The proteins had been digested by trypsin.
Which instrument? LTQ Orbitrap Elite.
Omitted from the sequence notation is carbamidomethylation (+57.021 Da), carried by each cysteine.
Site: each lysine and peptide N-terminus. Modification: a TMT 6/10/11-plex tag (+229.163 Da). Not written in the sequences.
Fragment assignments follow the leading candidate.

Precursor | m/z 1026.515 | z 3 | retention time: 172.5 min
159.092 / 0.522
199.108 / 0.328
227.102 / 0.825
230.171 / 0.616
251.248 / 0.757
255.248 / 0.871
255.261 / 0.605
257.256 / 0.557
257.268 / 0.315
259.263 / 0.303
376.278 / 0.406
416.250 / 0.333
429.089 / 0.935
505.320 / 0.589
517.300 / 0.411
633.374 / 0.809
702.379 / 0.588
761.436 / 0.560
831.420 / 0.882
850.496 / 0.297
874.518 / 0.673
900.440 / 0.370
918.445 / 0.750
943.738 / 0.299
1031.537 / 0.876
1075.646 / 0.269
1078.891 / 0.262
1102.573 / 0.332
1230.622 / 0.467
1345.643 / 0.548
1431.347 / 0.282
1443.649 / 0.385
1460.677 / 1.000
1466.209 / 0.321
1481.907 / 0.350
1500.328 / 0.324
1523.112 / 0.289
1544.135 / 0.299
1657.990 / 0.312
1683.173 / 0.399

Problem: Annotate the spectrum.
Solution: 376.278 y1, 505.320 y2, 633.374 y3, 761.436 y4, 874.518 y5, 416.250 b1, 517.300 b2, 702.379 b4, 831.420 b5, 918.445 b6, 1031.537 b7, 1102.573 b8, 1230.622 b9, 1345.643 b10, 1460.677 b11, 900.440 b6-H2O, 1443.649 b11-NH3, 199.108 internal-PE-CO, 227.102 internal-PE, 159.092 immonium W, 230.171 cleaved tag

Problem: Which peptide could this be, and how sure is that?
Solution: WTGQESLAQDDPEMWSLLQQEK
How sure: almost certain

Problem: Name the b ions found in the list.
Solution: b1, b2, b4, b5, b6, b7, b8, b9, b10 and b11.

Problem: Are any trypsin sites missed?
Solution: No missed cleavages.

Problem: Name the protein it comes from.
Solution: Serine hydroxymethyltransferase (A0A3Q2C8F6), residues 71 to 92.

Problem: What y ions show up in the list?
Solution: y1, y2, y3, y4 and y5.